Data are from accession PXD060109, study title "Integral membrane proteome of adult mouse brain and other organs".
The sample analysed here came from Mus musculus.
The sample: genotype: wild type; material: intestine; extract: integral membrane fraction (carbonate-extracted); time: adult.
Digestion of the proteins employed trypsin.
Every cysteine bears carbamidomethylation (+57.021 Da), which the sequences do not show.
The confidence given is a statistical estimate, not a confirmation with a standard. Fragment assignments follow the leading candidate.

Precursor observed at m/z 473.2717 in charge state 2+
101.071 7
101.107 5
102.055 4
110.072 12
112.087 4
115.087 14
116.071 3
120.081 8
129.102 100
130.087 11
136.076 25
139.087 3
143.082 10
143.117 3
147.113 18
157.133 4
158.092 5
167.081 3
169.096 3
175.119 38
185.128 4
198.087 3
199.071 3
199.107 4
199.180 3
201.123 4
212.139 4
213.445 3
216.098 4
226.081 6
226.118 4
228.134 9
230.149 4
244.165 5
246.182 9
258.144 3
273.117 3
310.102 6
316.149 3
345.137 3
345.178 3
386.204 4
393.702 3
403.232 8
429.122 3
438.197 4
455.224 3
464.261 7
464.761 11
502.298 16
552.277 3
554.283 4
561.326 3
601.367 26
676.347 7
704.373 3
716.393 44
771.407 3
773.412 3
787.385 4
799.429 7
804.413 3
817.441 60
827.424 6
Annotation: 175.119 -> y1, 403.232 -> y3, 502.298 -> y4, 601.367 -> y5, 716.393 -> y6, 817.441 -> y7, 230.149 -> b2, 345.178 -> b3, 158.092 -> y1-NH3, 273.117 -> y2-NH3, 386.204 -> y3-NH3, 799.429 -> y7-H2O, 212.139 -> b2-H2O, 101.107 -> a1, 464.761 -> p-NH3^2, 316.149 -> internal-TDV, 112.087 -> imm. R-NH3
First choice: KTDVVIDR [confident, 99%]
Formula: C40H72N12O14; Share of listed intensity explained: 41%; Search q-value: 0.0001; Protein match: Normal mucosa of esophagus-specific gene 1 protein (Nmes1, Q810Q5); Location: 37-44; Neutral mass: 944.529 Da